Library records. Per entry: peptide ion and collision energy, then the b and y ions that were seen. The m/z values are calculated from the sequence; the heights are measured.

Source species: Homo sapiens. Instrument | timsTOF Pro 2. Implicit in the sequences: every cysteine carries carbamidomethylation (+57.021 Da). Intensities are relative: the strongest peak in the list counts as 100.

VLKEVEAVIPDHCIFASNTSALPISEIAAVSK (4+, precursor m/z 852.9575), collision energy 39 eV
BEGIN PEAKS
234.1448 [24] <y2>
404.2504 [53] <y4>
434.7606 [41] <b8²⁺>
470.2973 [39] <b4>
475.2875 [82] <y5>
507.7951 [100] <y10²⁺>
564.3372 [71] <y11²⁺>
569.3657 [25] <b5>
588.3715 [58] <y6>
698.4083 [28] <b6>
717.4141 [30] <y7>
745.8872 [65] <b13²⁺>
769.4454 [26] <b7>
794.4330 [28] <y16²⁺>
802.4293 [11] <b14²⁺>
804.4462 [48] <y8>
868.5139 [50] <b8>
875.9634 [52] <b15²⁺>
911.4820 [66] <b16²⁺>
917.5302 [26] <y9>
954.9980 [15] <b17²⁺>
981.5979 [40] <b9>
1012.0195 [93] <b18²⁺>
1014.5830 [98] <y10>
1062.5433 [11] <b19²⁺>
1127.6670 [54] <y11>
1141.5779 [12] <b21²⁺>
1198.1200 [55] <b22²⁺>
1198.7042 [41] <y12>
1214.6124 [47] <y23²⁺>
1285.7362 [15] <y13>
1303.1884 [11] <b24²⁺>
END PEAKS

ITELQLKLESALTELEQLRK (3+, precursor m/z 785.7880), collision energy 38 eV
BEGIN PEAKS
215.1390 [26] <b2>
303.2139 [29] <y2>
344.1816 [61] <b3>
393.7452 [32] <y6²⁺>
413.7553 [20] <b7²⁺>
416.2980 [8] <y3>
457.2657 [100] <b4>
458.2665 [20] <y7²⁺>
508.7904 [87] <y8²⁺>
534.8186 [44] <b9²⁺>
544.3566 [21] <y4>
565.3324 [51] <y9²⁺>
578.3346 [36] <b10²⁺>
585.3243 [38] <b5>
613.8531 [65] <b11²⁺>
644.3670 [20] <y11²⁺>
673.3992 [34] <y5>
698.4083 [8] <b6>
708.8883 [18] <y12²⁺>
720.9191 [20] <b13²⁺>
765.4303 [35] <y13²⁺>
786.4832 [43] <y6>
826.5033 [24] <b7>
829.4778 [20] <y14²⁺>
886.0198 [68] <y15²⁺>
906.5037 [30] <b16²⁺>
915.5258 [48] <y7>
939.5873 [39] <b8>
950.0491 [33] <y16²⁺>
1006.5911 [20] <y17²⁺>
1016.5735 [93] <y8>
1068.6299 [37] <b9>
1071.1124 [36] <y18²⁺>
1121.6362 [23] <y19²⁺>
1129.6576 [28] <y9>
1155.6620 [9] <b10>
1200.6947 [8] <y10>
1226.6991 [26] <b11>
1287.7267 [26] <y11>
1339.7832 [20] <b12>
1416.7693 [8] <y12>
1529.8534 [9] <y13>
1569.8734 [29] <b14>
END PEAKS

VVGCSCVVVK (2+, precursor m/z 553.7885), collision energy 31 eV
BEGIN PEAKS
345.2496 [44] <y3>
444.3181 [53] <y4>
604.3487 [21] <y5>
663.2589 [23] <b6>
691.3807 [62] <y6>
762.3273 [34] <b7>
851.4114 [13] <y7>
861.3958 [26] <b8>
908.4329 [100] <y8>
END PEAKS

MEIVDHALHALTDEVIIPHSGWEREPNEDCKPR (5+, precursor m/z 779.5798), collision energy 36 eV
BEGIN PEAKS
261.0904 [36] <b2>
272.1717 [38] <y2>
374.1744 [35] <b3>
473.2428 [26] <b4>
523.7581 [37] <b9²⁺>
559.2766 [56] <b10²⁺>
560.2973 [52] <y4>
588.2698 [70] <b5>
615.8186 [50] <b11²⁺>
650.8068 [38] <y10²⁺>
666.3425 [55] <b12²⁺>
675.3243 [9] <y5>
725.3287 [49] <b6>
788.3772 [24] <b14²⁺>
796.3658 [18] <b7>
836.8785 [48] <y13²⁺>
837.9114 [31] <b15²⁺>
880.3945 [39] <y14²⁺>
894.4535 [66] <b16²⁺>
909.4499 [30] <b8>
948.9240 [74] <y15²⁺>
997.4503 [100] <y16²⁺>
1015.4626 [51] <y8>
1046.5088 [10] <b9>
1053.9923 [41] <y17²⁺>
1110.5344 [36] <y18²⁺>
1111.5674 [11] <b20²⁺>
1224.5898 [55] <y20²⁺>
1331.6776 [9] <b12>
1332.6272 [9] <y22²⁺>
1389.1692 [8] <y23²⁺>
1424.6877 [35] <y24²⁺>
1575.7472 [17] <b14>
END PEAKS

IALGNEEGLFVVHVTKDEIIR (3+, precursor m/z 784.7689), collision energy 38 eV
BEGIN PEAKS
401.2871 [16] <y3>
469.2769 [49] <b5>
487.2875 [45] <y8²⁺>
530.3297 [87] <y4>
555.8170 [93] <y9²⁺>
598.3195 [73] <b6>
605.3511 [100] <y10²⁺>
645.3566 [33] <y5>
654.8853 [39] <y11²⁺>
690.3695 [27] <b13²⁺>
728.4196 [69] <y12²⁺>
773.4516 [33] <y6>
784.3835 [32] <b8>
784.9616 [17] <y13²⁺>
813.4723 [36] <y14²⁺>
874.4993 [28] <y7>
877.9936 [13] <y15²⁺>
942.5149 [36] <y16²⁺>
973.5677 [15] <y8>
999.5364 [65] <y17²⁺>
1028.0471 [96] <y18²⁺>
1044.5360 [13] <b10>
1084.5891 [37] <y19²⁺>
1110.6266 [51] <y9>
1120.1077 [28] <y20²⁺>
1209.6949 [73] <y10>
1308.7634 [13] <y11>
1455.8318 [31] <y12>
END PEAKS

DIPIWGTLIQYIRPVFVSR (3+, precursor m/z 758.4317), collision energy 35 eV
BEGIN PEAKS
439.2551 [19] <b4>
625.3344 [35] <b5>
689.4037 [29] <y11²⁺>
704.4090 [74] <y6>
796.4696 [15] <y13²⁺>
824.9803 [34] <y14²⁺>
918.0200 [32] <y15²⁺>
974.5620 [75] <y16²⁺>
1023.0884 [100] <y17²⁺>
END PEAKS

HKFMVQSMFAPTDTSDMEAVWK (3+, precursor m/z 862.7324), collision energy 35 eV
BEGIN PEAKS
568.7726 [45] <b9²⁺>
604.2912 [70] <b10²⁺>
690.3110 [58] <y12²⁺>
725.8296 [34] <y13²⁺>
965.4397 [100] <y8>
1066.4874 [46] <y9>
1077.9683 [38] <b19²⁺>
1127.5024 [51] <b20²⁺>
1207.5751 [35] <b10>
1379.6147 [49] <y12>
1450.6519 [61] <y13>
END PEAKS

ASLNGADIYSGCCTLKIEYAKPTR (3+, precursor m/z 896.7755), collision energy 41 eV
BEGIN PEAKS
386.2034 [81] <b4>
443.2249 [74] <b5>
501.3144 [53] <y4>
629.2889 [54] <b7>
660.3877 [26] <y11²⁺>
735.4148 [56] <y6>
864.4574 [13] <y7>
892.4451 [51] <y15²⁺>
973.9768 [100] <y16²⁺>
1030.5188 [54] <y17²⁺>
1088.0322 [37] <y18²⁺>
1123.5508 [13] <y19²⁺>
1152.0615 [79] <y20²⁺>
1209.0830 [67] <y21²⁺>
1319.7682 [33] <y11>
END PEAKS

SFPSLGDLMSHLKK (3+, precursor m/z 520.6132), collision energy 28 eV
BEGIN PEAKS
306.6950 [87] <y5²⁺>
428.7573 [62] <y7²⁺>
514.7815 [46] <y9²⁺>
525.3508 [38] <y4>
571.3235 [71] <y10²⁺>
612.3828 [45] <y5>
614.8395 [90] <y11²⁺>
663.3659 [38] <y12²⁺>
704.3250 [49] <b7>
743.4233 [71] <y6>
856.5073 [24] <y7>
971.5342 [49] <y8>
1028.5558 [100] <y9>
1228.6719 [61] <y11>
END PEAKS

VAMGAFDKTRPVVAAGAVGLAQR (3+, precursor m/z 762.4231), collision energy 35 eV
BEGIN PEAKS
487.2987 [36] <y4>
506.7986 [42] <y11²⁺>
539.2791 [78] <b10²⁺>
544.3202 [96] <y5>
604.8591 [72] <y13²⁺>
643.3886 [31] <y6>
714.4257 [36] <y7>
733.4335 [19] <y15²⁺>
771.4471 [15] <y8>
786.4218 [70] <b16²⁺>
797.4810 [100] <y16²⁺>
842.4843 [36] <y9>
928.5287 [84] <y18²⁺>
992.5580 [15] <y20²⁺>
1058.0782 [31] <y21²⁺>
1077.5510 [37] <b10>
1093.5968 [61] <y22²⁺>
1111.6582 [15] <y12>
END PEAKS

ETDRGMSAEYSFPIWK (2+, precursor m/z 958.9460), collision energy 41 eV
BEGIN PEAKS
333.1921 [91] <y2>
543.3289 [16] <y4>
690.2875 [29] <b6>
690.3973 [32] <y5>
777.4294 [100] <y6>
1227.4946 [35] <b11>
1374.5631 [15] <b12>
END PEAKS

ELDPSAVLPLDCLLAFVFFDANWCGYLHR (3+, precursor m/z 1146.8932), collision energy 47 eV
BEGIN PEAKS
312.1779 [36] <y2>
358.1609 [75] <b3>
542.2457 [85] <b5>
613.2828 [39] <b6>
645.3467 [78] <y5>
712.3512 [100] <b7>
805.3774 [61] <y6>
825.4352 [41] <b8>
1307.6221 [35] <y21²⁺>
1310.6296 [38] <b12>
1364.1642 [99] <y22²⁺>
1413.6984 [35] <y23²⁺>
1438.6321 [35] <y11>
1492.7329 [16] <y25²⁺>
1541.2593 [25] <y26²⁺>
1684.7689 [43] <y13>
END PEAKS